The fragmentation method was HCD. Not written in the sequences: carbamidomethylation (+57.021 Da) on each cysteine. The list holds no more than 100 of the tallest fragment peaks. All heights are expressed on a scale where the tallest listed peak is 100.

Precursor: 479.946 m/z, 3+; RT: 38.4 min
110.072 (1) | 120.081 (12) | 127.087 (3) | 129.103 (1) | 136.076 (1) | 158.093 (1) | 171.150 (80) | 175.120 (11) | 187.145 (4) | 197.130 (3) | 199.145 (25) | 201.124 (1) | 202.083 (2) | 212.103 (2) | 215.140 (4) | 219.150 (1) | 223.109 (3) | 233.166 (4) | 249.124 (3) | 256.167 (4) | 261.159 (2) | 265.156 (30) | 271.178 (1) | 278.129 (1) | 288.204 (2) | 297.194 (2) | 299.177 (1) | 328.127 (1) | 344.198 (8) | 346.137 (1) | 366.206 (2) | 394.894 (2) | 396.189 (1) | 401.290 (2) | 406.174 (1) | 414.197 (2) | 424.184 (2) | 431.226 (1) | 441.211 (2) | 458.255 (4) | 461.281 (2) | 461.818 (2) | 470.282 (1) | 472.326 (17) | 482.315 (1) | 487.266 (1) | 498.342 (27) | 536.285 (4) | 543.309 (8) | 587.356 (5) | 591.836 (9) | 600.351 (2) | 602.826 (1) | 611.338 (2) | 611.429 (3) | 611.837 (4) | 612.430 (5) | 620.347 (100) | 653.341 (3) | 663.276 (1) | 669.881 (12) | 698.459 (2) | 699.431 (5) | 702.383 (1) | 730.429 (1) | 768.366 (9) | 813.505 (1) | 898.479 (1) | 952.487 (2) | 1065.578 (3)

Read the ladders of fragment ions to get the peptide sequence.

Precursor neutral mass is 1436.816 Da (m/z 479.946, charge state 3+).

y ions in order from the C-terminus, measured from water plus a proton (19.018):
y1 175.120: +156.102 = R
y2 288.204: +113.084 = L/I
y3 401.290: +113.086 = L/I
y4 472.326: +71.036 = A
y5 587.356: +115.030 = D
y6 702.383: +115.027 = D
Delta mass, final y ion to intact peptide (MH+): 735.44 = a stretch of undetermined residues

Start at 1.007 (a proton) and follow the b series from the N-terminus:
b2 199.145: +198.138 = perhaps V + V
b3 256.167: +57.022 = G

Given the precursor mass, the b ion at 256.167 and the y ion at 702.383 break bonds that are 480.28 apart: a stretch of undetermined residues

That gives (198.138 Da)G(480.28 Da)DDALLR; these steps do not settle the rest. Any L could be I.

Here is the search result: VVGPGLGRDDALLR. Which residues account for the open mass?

198.138 Da is VV, whose residues add up to 198.137.
480.28 Da is PGLGR, whose residues add up to 480.281.
Its calculated mass is 1436.810 Da, and the precursor gives 1436.816.

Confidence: 99%
Peaks accounted for:
620.347	y12^2
171.150	a2
199.145	b2
472.326	y4
669.881	y13^2
175.120	y1
591.836	y11^2
543.309	y10^2
587.356	y5
611.837	y12-NH3^2
256.167	b3
458.255	y8^2
394.894	y11^3
288.204	y2
611.338	y12-H2O^2
212.103	internal GPG
401.290	y3
898.479	y8-NH3
271.178	y2-NH3
702.383	y6
158.093	y1-NH3